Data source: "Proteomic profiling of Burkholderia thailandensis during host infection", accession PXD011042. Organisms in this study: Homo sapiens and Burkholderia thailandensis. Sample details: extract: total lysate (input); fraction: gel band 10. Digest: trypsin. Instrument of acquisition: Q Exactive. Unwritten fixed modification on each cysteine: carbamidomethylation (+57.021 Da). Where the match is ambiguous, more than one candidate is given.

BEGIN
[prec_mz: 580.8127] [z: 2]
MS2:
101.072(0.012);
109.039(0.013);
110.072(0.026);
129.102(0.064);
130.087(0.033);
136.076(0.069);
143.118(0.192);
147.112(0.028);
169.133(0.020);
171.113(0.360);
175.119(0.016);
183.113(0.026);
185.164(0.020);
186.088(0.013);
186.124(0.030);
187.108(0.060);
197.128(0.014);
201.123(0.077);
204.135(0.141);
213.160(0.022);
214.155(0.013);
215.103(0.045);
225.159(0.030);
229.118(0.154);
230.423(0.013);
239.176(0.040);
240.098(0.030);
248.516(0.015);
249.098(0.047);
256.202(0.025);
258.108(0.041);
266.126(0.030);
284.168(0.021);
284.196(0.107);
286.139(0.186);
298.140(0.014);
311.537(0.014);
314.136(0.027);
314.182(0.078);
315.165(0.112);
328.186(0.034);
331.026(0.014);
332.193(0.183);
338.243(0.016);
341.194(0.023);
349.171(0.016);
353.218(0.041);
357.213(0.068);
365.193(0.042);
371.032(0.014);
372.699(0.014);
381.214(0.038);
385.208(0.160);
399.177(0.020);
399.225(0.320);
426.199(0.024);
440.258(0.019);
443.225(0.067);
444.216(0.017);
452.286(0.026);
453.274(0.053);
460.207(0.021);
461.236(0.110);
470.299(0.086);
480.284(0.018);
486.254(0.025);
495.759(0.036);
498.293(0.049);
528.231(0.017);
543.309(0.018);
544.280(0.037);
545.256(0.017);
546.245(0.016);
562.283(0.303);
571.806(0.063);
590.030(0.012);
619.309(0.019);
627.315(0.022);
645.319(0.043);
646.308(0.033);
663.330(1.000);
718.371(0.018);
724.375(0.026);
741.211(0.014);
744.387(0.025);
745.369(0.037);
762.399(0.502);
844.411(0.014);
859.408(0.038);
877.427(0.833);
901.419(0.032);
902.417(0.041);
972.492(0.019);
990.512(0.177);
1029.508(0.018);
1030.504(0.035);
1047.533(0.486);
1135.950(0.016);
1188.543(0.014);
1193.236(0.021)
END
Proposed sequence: LGLDVTTEQGK (prob. 99%)
Molecular formula: C49H85N13O19
Calculated monoisotopic mass: 1159.6085 Da
Backbone bonds with an ion: 10 of 10
Organism: Burkholderia thailandensis
Precursor neutral mass: 1159.611 Da
Residues the ladder does not order: none
Fragment assignments: 101.072 -> imm Q, 129.102 -> y1-H2O, 130.087 -> y1-NH3, 143.118 -> a2, 147.112 -> y1, 171.113 -> b2, 183.113 -> VT-H2O internal, 186.088 -> QG internal, 186.124 -> y2-H2O, 187.108 -> y2-NH3, 201.123 -> VT internal, 204.135 -> y2, 215.103 -> DV internal, 229.118 -> LD internal, 240.098 -> EQ-H2O internal, 256.202 -> a3, 258.108 -> EQ internal, 284.196 -> b3, 286.139 -> GLD internal, 314.182 -> y3-H2O, 315.165 -> y3-NH3, 328.186 -> LDV internal, 332.193 -> y3, 372.699 -> y7-H2O++, 381.214 -> b4-H2O, 385.208 -> GLDV internal, 399.225 -> b4, 443.225 -> y4-H2O, 460.207 -> TTEQ internal, 461.236 -> y4, 470.299 -> a5, 480.284 -> b5-H2O, 495.759 -> y9++, 498.293 -> b5, 545.256 -> y5-NH3, 562.283 -> y5, 571.806 -> prec-H2O++, 645.319 -> y6-H2O, 646.308 -> y6-NH3, 663.330 -> y6, 744.387 -> y7-H2O, 745.369 -> y7-NH3, 762.399 -> y7, 877.427 -> y8, 972.492 -> y9-H2O, 990.512 -> y9, 1030.504 -> y10-NH3, 1047.533 -> y10